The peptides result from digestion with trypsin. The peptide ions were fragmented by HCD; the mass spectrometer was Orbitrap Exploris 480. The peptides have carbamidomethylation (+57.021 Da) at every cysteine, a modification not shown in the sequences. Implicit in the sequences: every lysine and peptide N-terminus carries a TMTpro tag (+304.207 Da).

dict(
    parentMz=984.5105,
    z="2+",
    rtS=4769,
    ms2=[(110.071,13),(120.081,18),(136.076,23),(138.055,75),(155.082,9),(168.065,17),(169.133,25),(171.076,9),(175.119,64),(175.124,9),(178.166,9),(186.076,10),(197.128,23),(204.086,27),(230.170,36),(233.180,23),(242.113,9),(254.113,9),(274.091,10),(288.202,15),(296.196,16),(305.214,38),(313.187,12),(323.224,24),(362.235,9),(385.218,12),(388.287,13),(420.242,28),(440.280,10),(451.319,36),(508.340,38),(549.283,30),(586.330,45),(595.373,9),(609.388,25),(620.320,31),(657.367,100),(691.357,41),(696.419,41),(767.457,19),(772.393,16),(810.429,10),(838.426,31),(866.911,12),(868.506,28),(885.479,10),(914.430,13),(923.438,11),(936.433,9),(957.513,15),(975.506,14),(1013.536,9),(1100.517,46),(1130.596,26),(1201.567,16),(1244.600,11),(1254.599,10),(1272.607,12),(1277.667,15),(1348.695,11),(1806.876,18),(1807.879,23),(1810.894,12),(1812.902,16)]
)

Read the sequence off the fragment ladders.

The precursor has m/z 984.5105 and charge 2+, which gives a neutral mass of 1967.006 Da.

Reading from the C-terminal end, the y series starts at water plus a proton (19.018):
y1 451.319: +432.301 = K(+304.21)
y2 508.340: +57.021 = G
y3 609.388: +101.048 = T
y4 696.419: +87.031 = S
y5 767.457: +71.038 = A
y6 868.506: +101.049 = T
y8 1130.596: +262.090 = a gap that could be D + F, or M + M
y9 1277.667: +147.071 = F
y10 1348.695: +71.028 = A
MH+ - last y ion: 619.32 = a gap that could be E + W, after taking off the terminal +304.21

b series (read from the N-terminus; start 1.007, a proton):
b1 420.242: +419.235 = D with the terminal +304.21
b2 549.283: +129.041 = E
b3 620.320: +71.037 = A
b4 691.357: +71.037 = A
b5 838.426: +147.069 = F
b7 1100.517: +262.091 = a gap that could be D + F, or M + M
b8 1201.567: +101.050 = T
b9 1272.607: +71.040 = A

That gives DEAAF[gap 262.091]TASTGK; these steps do not settle the rest.

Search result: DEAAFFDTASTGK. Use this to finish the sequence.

FD weighs 262.095, for the gap of 262.091.
Peptide mass: 1967.013 Da (calculated).

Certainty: confident
Matched peaks: [(1100.517, "b7+"), (696.419, "y4+"), (691.357, "b4+"), (305.214, "tag ion"), (508.340, "y2+"), (451.319, "y1+"), (838.426, "b5+"), (620.320, "b3+"), (549.283, "b2+"), (868.506, "y6+"), (420.242, "b1+"), (1130.596, "y8+"), (609.388, "y3+"), (767.457, "y5+"), (120.081, "immonium F"), (1201.567, "b8+"), (1277.667, "y9+"), (975.506, "parent-H2O++"), (1272.607, "b9+"), (1348.695, "y10+"), (1254.599, "b9-H2O+"), (810.429, "a5+")]